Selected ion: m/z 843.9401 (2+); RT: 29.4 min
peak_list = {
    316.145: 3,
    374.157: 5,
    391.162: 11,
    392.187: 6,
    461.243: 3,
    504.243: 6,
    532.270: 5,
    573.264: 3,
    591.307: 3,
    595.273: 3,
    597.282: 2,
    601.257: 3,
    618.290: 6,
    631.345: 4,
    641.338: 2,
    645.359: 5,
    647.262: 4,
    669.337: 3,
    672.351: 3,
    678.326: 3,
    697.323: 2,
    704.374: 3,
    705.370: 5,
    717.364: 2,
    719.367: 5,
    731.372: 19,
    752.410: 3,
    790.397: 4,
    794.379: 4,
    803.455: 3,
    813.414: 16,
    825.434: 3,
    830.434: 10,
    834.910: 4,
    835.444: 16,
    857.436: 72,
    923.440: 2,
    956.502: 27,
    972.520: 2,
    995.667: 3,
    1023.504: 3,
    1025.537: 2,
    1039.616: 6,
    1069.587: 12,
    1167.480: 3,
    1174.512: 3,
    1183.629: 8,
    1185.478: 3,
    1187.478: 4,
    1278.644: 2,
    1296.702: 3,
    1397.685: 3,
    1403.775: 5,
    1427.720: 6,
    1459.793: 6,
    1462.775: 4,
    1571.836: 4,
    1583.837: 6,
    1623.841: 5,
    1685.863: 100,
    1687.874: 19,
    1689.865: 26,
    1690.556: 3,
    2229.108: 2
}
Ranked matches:
* NEFLNLVPDIEEVR (prob. 99%)
PTMs: none
Formula: C75H119N19O25
Calculated monoisotopic mass: 1685.8625 Da
Mass error: +1.9 ppm
Explained intensity: 38%
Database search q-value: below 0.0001
Species: Mus musculus
Precursor neutral mass: 1685.866 Da
Residues the ladder does not order: N1-F3, P8-D9, E11-R14
Ions assigned: 391.162 b3, 504.243 b4, 532.270 y4, 601.257 b5-NH3, 618.290 b5, 645.359 y5, 731.372 b6, 813.414 b7-NH3, 830.434 b7, 857.436 y7, 956.502 y8, 1069.587 y9, 1183.629 y10, 1296.702 y11

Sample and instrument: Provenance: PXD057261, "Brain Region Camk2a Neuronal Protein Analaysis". organism=Mus musculus. Camk2a+ excitatory neurons in mice were labelled in vivo with a cell-type-specific BONCAT tool (mutant PheRS expressed under Camk2a-Cre), brain regions were dissected, and labelled nascent proteins were enriched and analysed by LC-MS. These runs compare cortex from a BONCAT transgenic mouse with a wild-type background control to identify labelled neuronal proteins. The sample: extract: BONCAT-labelled protein enrichment (DBCO beads). Proteolysis was carried out with trypsin. Mass spectrometer: timsTOF Pro.